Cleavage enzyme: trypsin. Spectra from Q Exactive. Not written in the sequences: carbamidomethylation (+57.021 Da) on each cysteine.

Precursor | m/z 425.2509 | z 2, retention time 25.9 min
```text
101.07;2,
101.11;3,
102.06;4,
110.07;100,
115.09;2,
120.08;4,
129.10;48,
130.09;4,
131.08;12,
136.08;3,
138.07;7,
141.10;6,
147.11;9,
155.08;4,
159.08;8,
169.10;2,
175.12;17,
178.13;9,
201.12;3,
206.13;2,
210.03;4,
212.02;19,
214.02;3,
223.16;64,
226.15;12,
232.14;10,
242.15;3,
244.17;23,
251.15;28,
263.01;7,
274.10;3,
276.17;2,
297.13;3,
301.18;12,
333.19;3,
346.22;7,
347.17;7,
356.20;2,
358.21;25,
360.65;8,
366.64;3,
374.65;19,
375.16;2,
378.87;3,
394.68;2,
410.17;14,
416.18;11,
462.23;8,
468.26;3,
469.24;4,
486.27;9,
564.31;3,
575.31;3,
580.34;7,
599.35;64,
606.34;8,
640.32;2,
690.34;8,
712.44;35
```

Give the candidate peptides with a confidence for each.
HILQGGPK
Certainty: very high, 99%
Could also be: none

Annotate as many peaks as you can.
| m/z | ion |
|---|---|
| 101.07 | imm. Q |
| 101.11 | imm. K |
| 110.07 | imm. H |
| 129.10 | y1-H2O |
| 130.09 | y1-NH3 |
| 147.11 | y1 |
| 155.08 | int(GP) |
| 223.16 | a2 |
| 226.15 | y2-H2O |
| 242.15 | int(LQ) |
| 244.17 | y2 |
| 251.15 | b2 |
| 301.18 | y3 |
| 346.22 | b3-H2O |
| 358.21 | y4 |
| 469.24 | y5-NH3 |
| 486.27 | y5 |
| 599.35 | y6 |
| 606.34 | b6 |
| 712.44 | y7 |

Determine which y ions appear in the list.
y1, y2, y3, y4, y5, y6 and y7.

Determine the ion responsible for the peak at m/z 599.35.
The annotation at m/z 599.35 is y6, which stands for the last 6 residues (LQGGPK), charge 1+.